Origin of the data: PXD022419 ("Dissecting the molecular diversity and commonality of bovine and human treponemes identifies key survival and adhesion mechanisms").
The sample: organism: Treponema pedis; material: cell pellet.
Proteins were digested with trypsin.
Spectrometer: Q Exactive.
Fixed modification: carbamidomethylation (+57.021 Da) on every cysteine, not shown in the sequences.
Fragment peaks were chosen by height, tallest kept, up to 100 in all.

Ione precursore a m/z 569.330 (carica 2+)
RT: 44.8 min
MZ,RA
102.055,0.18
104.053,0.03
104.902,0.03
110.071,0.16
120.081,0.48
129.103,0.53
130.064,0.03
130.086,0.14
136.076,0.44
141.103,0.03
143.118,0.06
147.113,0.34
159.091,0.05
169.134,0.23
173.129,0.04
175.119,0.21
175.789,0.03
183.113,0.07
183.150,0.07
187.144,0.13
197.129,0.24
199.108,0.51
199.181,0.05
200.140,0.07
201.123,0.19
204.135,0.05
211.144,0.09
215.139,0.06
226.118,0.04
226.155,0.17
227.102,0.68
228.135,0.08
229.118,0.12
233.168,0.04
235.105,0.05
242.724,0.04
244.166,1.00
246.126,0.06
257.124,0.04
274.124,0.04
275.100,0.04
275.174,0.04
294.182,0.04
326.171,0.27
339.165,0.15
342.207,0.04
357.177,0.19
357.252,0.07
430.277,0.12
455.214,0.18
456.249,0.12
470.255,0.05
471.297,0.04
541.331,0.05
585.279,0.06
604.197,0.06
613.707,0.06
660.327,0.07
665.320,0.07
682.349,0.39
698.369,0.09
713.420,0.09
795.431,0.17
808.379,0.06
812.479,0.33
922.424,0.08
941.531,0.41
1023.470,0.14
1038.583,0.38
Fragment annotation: 102.055 (imm(E)) | 129.103 (y1-H2O) | 130.086 (y1-NH3) | 147.113 (y1) | 169.134 (a2) | 197.129 (b2) | 226.155 (y2-H2O) | 244.166 (y2) | 326.171 (b3) | 339.165 (internal ELN-H2O) | 357.177 (internal ELN) | 357.252 (y3) | 455.214 (internal PEVE) | 456.249 (internal VELN) | 471.297 (y4) | 713.420 (y6) | 941.531 (y8) | 1038.583 (y9)
Assignment: VPEVELNIPK (very high, 99%)
Molecular formula: C52H88N12O16 | Monoisotopic mass: 1136.6441 Da | Cleavages seen: 8 of 9 | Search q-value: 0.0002 | Order not shown by the fragments: E5-L6